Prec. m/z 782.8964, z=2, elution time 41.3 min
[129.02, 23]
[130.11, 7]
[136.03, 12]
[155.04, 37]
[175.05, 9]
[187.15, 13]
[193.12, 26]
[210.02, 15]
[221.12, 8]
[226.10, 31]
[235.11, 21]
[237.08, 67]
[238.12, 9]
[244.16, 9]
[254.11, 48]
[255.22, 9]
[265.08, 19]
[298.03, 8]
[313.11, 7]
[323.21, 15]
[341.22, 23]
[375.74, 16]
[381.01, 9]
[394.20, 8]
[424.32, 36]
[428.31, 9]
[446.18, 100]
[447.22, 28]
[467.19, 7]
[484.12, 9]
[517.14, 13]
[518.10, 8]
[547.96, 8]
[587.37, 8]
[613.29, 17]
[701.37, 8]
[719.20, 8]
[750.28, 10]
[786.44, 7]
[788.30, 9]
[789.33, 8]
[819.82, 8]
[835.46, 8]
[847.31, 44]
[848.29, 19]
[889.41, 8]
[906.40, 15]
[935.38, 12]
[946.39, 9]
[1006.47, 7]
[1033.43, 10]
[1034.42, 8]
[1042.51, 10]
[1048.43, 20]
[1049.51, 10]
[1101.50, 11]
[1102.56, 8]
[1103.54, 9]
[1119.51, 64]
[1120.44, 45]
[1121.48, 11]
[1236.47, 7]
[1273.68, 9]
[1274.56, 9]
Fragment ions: {"y2-H2O": 175.05, "y2": 193.12, "y5": 446.18, "y5 13C": 447.22, "y6": 517.14, "b7": 788.30, "b8": 935.38, "b9": 1048.43, "b9 13C": 1049.51, "b10-H2O": 1101.50, "b10-H2O 13C": 1102.56, "b10": 1119.51, "b10 13C": 1120.44, "y12": 1236.47, "b12": 1273.68}
Assignment: KLSENTDFLAPGVSS
Conf.: 99%
Mods: none
Precursor error: +0.1 ppm
Matched intensity: 34%
Bonds covered: 7 of 14
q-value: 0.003
Protein match: SPARC-like protein 1 (SPARCL1, Q14515)
Protein positions: 133-147
Organism: Homo sapiens
Observed mass: 1563.778 Da
Termini: one end was not made by the enzyme

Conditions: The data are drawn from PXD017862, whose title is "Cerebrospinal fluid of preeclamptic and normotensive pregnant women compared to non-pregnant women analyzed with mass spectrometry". Derived from Homo sapiens. Digestion enzyme: trypsin. Run on Orbitrap Fusion Lumos, fragmented with HCD. Fragment m/z values are accurate only to about 0.5.